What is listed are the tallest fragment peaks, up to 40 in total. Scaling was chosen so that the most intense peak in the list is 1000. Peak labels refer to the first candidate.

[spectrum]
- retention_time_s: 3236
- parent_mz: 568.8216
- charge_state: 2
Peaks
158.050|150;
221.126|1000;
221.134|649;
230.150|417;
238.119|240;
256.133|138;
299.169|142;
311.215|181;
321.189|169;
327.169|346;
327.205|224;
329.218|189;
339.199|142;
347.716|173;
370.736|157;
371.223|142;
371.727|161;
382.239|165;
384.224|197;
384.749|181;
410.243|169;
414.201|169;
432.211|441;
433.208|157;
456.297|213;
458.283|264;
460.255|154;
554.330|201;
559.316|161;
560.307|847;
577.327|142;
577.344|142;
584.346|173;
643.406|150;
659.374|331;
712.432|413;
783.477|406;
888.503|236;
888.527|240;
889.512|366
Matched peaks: 889.512 = b8; 560.307 = parent-NH3²⁺
Candidates:
1. DLPLSLLHTQ, uncertain
2. RGLSYRQTR, outside chance
Different peptides fit this precursor.

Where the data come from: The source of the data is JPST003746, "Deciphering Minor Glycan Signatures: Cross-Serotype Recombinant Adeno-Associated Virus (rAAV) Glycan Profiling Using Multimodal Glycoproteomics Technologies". rAAV preparations enriched with Urtica dioica lectin at protein level, optionally Asp-N digested and glycopeptides re-enriched with UDA; LC-MS/MS on timsTOF fleX for glycopeptide identification. Sample conditions: organism: adeno-associated virus (recombinant vector); material: purified recombinant AAV vector preparation. Protease for the digest: Asp-N. Instrument | timsTOF fleX MALDI-2.